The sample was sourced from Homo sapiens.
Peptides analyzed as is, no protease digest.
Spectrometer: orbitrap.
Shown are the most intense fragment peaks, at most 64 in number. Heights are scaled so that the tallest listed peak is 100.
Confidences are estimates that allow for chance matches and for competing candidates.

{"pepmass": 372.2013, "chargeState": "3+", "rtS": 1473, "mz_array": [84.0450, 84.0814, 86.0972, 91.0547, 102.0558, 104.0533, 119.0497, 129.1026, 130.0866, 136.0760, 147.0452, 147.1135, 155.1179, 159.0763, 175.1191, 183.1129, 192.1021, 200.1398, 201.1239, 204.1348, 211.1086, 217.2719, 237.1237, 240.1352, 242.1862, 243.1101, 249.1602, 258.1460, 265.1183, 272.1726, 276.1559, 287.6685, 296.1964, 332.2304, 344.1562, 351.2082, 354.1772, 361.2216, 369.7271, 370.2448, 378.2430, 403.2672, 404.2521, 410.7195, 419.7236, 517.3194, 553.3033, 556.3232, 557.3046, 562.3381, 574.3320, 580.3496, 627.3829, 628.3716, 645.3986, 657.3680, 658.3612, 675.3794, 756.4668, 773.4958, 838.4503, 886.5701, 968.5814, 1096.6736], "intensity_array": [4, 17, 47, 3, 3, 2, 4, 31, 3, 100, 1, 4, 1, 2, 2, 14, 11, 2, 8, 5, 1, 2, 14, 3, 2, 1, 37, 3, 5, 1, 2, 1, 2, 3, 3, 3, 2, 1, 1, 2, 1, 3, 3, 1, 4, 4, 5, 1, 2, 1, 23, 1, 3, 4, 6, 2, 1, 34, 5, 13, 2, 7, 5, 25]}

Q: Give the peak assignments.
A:
y1	147.1135
y2	204.1348
y3	332.2304
y4	403.2672
y6	574.3320
y6++	287.6685
y7	675.3794
y8	838.4503
y8++	419.7236
y1-H2O	129.1026
y1-NH3	130.0866
y6-NH3	557.3046
y7-H2O	657.3680
y7-NH3	658.3612
y8-H2O++	410.7195
a2	249.1602
int TG	159.0763
int AK	200.1398
int YT-CO	237.1237
int GNA	243.1101
int YT	265.1183
int TGNA	344.1562
imm(K-NH3)	84.0814
imm(L/I)	86.0972
imm(Y)	136.0760

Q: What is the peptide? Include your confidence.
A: YIYTGNAKGK
ID confidence: 99%
Runners-up: n/a

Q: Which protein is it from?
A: Retinoblastoma-binding protein 5 (RBBP5, Q15291), residues 165 to 174.